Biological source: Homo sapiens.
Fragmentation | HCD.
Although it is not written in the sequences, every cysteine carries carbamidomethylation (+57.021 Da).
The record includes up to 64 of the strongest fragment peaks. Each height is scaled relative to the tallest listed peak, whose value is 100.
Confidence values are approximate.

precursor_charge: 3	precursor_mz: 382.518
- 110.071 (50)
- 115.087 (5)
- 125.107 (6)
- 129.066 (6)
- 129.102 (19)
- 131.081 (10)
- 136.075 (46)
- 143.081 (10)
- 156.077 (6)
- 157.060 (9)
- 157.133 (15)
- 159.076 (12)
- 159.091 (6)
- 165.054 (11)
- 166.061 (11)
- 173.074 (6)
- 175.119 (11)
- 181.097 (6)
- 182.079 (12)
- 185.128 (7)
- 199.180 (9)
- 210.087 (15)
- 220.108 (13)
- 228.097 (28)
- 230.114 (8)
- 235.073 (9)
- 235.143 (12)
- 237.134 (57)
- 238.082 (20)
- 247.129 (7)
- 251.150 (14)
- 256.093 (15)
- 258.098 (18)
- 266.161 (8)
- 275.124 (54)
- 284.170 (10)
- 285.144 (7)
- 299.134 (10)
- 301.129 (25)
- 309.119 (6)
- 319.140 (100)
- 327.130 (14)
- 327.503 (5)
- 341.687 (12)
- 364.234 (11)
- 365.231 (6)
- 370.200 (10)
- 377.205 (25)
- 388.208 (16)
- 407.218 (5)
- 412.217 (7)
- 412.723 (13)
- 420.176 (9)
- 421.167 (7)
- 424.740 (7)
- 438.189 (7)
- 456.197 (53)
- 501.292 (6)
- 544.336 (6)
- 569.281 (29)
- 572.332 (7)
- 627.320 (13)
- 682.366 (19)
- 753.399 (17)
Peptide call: M[+15.9949]SSAALIHHY, confident, 99%
Calculated mass: 1144.5335 Da; Intensity explained: 46%; Bond coverage: 8 of 9; Species: Homo sapiens; Order not shown by the fragments: M1-S2
Peak identities: 319.140 = y2, 456.197 = y3, 110.071 = immonium H, 136.075 = immonium Y, 569.281 = y4, 301.129 = y2-H2O, 377.205 = y6²⁺, 682.366 = y5, 753.399 = y6, 388.208 = internal IHH, 412.723 = y7²⁺, 341.687 = y5²⁺, 182.079 = y1, 364.234 = internal LIH, 235.073 = b2, 230.114 = internal SAA, 285.144 = y4²⁺, 438.189 = y3-H2O, 501.292 = internal LIHH